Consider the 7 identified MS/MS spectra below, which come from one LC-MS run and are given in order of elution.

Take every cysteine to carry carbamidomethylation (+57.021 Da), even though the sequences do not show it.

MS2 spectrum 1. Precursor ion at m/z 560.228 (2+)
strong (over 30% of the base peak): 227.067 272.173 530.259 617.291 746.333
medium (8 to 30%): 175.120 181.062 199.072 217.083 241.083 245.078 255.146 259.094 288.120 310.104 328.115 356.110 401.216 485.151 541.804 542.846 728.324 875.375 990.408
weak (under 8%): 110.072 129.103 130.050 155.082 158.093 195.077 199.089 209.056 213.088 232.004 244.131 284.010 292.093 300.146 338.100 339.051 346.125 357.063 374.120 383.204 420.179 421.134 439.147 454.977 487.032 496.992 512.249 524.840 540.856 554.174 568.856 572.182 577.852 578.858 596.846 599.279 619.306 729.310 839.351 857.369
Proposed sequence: EDEESEEPR
Conf.: 0.99
Competing matches: none
Modified residues: none
Share of listed intensity explained: 74%
Protein match: Opioid growth factor receptor (OGFR, Q9NZT2)
Protein positions: 41-49
Identified fragments: 175.120 -> y1, 272.173 -> y2, 401.216 -> y3, 530.259 -> y4, 617.291 -> y5, 746.333 -> y6, 875.375 -> y7, 990.408 -> y8, 245.078 -> b2, 374.120 -> b3, 158.093 -> y1-NH3, 255.146 -> y2-NH3, 383.204 -> y3-H2O, 512.249 -> y4-H2O, 599.279 -> y5-H2O, 300.146 -> y5-H2O^2, 728.324 -> y6-H2O, 729.310 -> y6-NH3, 857.369 -> y7-H2O, 227.067 -> b2-H2O, 356.110 -> b3-H2O, 485.151 -> b4-H2O, 572.182 -> b5-H2O, 217.083 -> a2, 346.125 -> a3, 241.083 -> internal EE-H2O, 259.094 -> internal EE

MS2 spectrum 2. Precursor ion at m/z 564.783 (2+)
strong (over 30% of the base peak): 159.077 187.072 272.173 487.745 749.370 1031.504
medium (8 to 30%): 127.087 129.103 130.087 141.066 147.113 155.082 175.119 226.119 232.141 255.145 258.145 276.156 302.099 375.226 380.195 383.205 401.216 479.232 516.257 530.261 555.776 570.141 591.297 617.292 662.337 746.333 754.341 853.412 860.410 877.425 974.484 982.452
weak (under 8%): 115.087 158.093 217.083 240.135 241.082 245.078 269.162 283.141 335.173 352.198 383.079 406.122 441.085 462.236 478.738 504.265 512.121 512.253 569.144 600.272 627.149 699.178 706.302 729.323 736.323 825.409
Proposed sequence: PGPQSASEVEK
Conf.: 0.99
Competing matches: none
Modified residues: none
Share of listed intensity explained: 63%
Protein match: Opioid growth factor receptor (OGFR, Q9NZT2)
Protein positions: 399-409
Identified fragments: 147.113 -> y1, 276.156 -> y2, 375.226 -> y3, 504.265 -> y4, 591.297 -> y5, 662.337 -> y6, 749.370 -> y7, 877.425 -> y8, 974.484 -> y9, 487.745 -> y9^2, 1031.504 -> y10, 516.257 -> y10^2, 155.082 -> b2, 380.195 -> b4, 754.341 -> b8, 853.412 -> b9, 982.452 -> b10, 129.103 -> y1-H2O, 130.087 -> y1-NH3, 258.145 -> y2-H2O, 860.410 -> y8-NH3, 478.738 -> y9-H2O^2, 479.232 -> y9-NH3^2, 736.323 -> b8-H2O, 127.087 -> a2, 352.198 -> a4, 825.409 -> a9, 555.776 -> parent-H2O^2, 141.066 -> internal SA-H2O, 159.077 -> internal SA, 217.083 -> internal SE, 226.119 -> internal PQ, 283.141 -> internal GPQ

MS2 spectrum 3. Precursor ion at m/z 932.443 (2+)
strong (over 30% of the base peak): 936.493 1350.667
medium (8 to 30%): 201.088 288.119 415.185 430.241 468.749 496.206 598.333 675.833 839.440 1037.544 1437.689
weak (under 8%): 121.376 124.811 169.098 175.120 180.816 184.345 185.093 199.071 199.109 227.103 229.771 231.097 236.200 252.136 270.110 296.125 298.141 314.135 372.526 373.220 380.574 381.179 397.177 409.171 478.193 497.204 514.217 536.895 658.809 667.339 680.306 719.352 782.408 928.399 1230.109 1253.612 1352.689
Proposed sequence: EPAESPSETPGPSPAGPTR
Conf.: 0.99
Competing matches: none
Modified residues: none
Share of listed intensity explained: 89%
Protein match: Opioid growth factor receptor (OGFR, Q9NZT2)
Identified fragments: 175.120 -> y1, 373.220 -> y3, 430.241 -> y4, 598.333 -> y6, 782.408 -> y8, 839.440 -> y9, 936.493 -> y10, 468.749 -> y10^2, 1037.544 -> y11, 1253.612 -> y13, 1350.667 -> y14, 675.833 -> y14^2, 1437.689 -> y15, 719.352 -> y15^2, 227.103 -> b2, 298.141 -> b3, 514.217 -> b5, 928.399 -> b9, 409.171 -> b4-H2O, 496.206 -> b5-H2O, 199.109 -> a2, 169.098 -> internal PA, 185.093 -> internal SP, 201.088 -> internal AE, 231.097 -> internal ET, 252.136 -> internal PGP, 270.110 -> internal AES-H2O, 288.119 -> internal AES, 296.125 -> internal ESP-H2O, 314.135 -> internal ESP, 415.185 -> internal PSET

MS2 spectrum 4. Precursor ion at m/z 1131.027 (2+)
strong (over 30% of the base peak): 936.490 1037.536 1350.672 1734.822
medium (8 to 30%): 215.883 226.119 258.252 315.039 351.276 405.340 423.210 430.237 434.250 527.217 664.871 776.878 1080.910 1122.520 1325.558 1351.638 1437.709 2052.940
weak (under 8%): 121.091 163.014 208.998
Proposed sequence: GPAGDEPAESPSETPGPSPAGPTR
Conf.: 0.90
Competing matches: none
Modified residues: none
Share of listed intensity explained: 69%
Protein match: Opioid growth factor receptor (OGFR, Q9NZT2)
Identified fragments: 430.237 -> y4, 936.490 -> y10, 1037.536 -> y11, 1350.672 -> y14, 1437.709 -> y15, 1734.822 -> y18, 226.119 -> b3, 527.217 -> b6, 1325.558 -> b14, 1122.520 -> parent-NH3^2

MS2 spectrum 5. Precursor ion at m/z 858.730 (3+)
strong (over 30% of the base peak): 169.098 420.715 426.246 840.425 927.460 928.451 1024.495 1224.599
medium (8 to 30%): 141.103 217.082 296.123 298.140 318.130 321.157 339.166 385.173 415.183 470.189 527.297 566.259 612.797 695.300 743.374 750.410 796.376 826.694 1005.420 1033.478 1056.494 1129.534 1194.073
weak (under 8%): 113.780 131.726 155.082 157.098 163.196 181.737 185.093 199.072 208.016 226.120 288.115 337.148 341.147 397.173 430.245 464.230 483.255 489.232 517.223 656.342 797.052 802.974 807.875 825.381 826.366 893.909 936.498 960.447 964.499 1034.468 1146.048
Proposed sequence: SETPGPSPAGPAGDEPAESPSETPGPR
Conf.: 0.90
Competing matches: none
Modified residues: none
Share of listed intensity explained: 62%
Protein match: Opioid growth factor receptor (OGFR, Q9NZT2)
Protein positions: 519-545
Identified fragments: 426.246 -> y4, 527.297 -> y5, 656.342 -> y6, 743.374 -> y7, 840.425 -> y8, 420.715 -> y8^2, 927.460 -> y9, 464.230 -> y9^2, 1056.494 -> y10, 1224.599 -> y12, 612.797 -> y12^2, 217.082 -> b2, 318.130 -> b3, 415.183 -> b4, 199.072 -> b2-H2O, 397.173 -> b4-H2O, 960.447 -> b11-H2O, 141.103 -> internal PA-CO, 155.082 -> internal PG, 157.098 -> internal PS-CO, 169.098 -> internal PA, 185.093 -> internal PS, 226.120 -> internal PAG, 298.140 -> internal EPA, 339.166 -> internal PGPS, 341.147 -> internal PAGD, 385.173 -> internal ETPG, 470.189 -> internal PAGDE

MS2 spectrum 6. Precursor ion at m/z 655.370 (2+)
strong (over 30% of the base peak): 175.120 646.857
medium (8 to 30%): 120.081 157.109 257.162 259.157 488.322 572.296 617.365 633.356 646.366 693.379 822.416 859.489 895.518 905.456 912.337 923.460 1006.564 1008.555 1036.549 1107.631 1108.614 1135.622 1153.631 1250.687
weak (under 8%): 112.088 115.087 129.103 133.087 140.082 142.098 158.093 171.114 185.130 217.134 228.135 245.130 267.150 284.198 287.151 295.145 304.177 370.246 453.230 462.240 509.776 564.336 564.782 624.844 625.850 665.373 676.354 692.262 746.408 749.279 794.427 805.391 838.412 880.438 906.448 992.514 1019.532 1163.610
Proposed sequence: RFFLEETLVR
Conf.: 0.99
Competing matches: none
Modified residues: none
Share of listed intensity explained: 78%
Protein match: Opioid growth factor receptor (OGFR, Q9NZT2)
Protein positions: 234-243
Identified fragments: 175.120 -> y1, 488.322 -> y4, 617.365 -> y5, 746.408 -> y6, 859.489 -> y7, 1006.564 -> y8, 1153.631 -> y9, 304.177 -> b2, 564.336 -> b4, 693.379 -> b5, 822.416 -> b6, 923.460 -> b7, 462.240 -> b7^2, 1036.549 -> b8, 1135.622 -> b9, 157.109 -> y1-H2O, 158.093 -> y1-NH3, 257.162 -> y2-NH3, 370.246 -> y3-NH3, 287.151 -> b2-NH3, 676.354 -> b5-NH3, 805.391 -> b6-NH3, 905.456 -> b7-H2O, 906.448 -> b7-NH3, 453.230 -> b7-H2O^2, 1019.532 -> b8-NH3, 509.776 -> b8-H2O^2, 794.427 -> a6, 1008.555 -> a8, 1107.631 -> a9, 646.366 -> parent-H2O^2, 646.857 -> parent-NH3^2, 267.150 -> internal FF-CO, 295.145 -> internal FF, 112.088 -> immonium R-NH3, 120.081 -> immonium F

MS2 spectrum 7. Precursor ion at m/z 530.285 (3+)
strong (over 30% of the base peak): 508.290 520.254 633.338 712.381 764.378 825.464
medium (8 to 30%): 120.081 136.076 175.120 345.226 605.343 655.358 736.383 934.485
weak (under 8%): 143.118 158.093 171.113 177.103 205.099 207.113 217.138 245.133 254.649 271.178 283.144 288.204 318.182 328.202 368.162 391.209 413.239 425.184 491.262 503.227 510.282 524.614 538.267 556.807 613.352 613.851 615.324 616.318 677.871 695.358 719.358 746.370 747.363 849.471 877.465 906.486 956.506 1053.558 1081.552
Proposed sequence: RAYELMLGFYGIR
Conf.: 0.99
Competing matches: none
Modified residues: none
Share of listed intensity explained: 96%
Protein match: Opioid growth factor receptor (OGFR, Q9NZT2)
Protein positions: 169-181
Identified fragments: 175.120 -> y1, 288.204 -> y2, 345.226 -> y3, 508.290 -> y4, 254.649 -> y4^2, 655.358 -> y5, 712.381 -> y6, 825.464 -> y7, 413.239 -> y7^2, 956.506 -> y8, 391.209 -> b3, 520.254 -> b4, 633.338 -> b5, 764.378 -> b6, 877.465 -> b7, 934.485 -> b8, 1081.552 -> b9, 158.093 -> y1-NH3, 271.178 -> y2-NH3, 328.202 -> y3-NH3, 491.262 -> y4-NH3, 695.358 -> y6-NH3, 503.227 -> b4-NH3, 615.324 -> b5-H2O, 746.370 -> b6-H2O, 605.343 -> a5, 736.383 -> a6, 849.471 -> a7, 906.486 -> a8, 1053.558 -> a9, 143.118 -> internal LG-CO, 171.113 -> internal LG, 177.103 -> internal GF-CO, 205.099 -> internal GF, 217.138 -> internal LM-CO, 245.133 -> internal LM, 318.182 -> internal LGF, 368.162 -> internal GFY, 425.184 -> internal GFYG, 120.081 -> immonium F, 136.076 -> immonium Y

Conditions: The material is from Homo sapiens. Spectra were acquired by HCD fragmentation.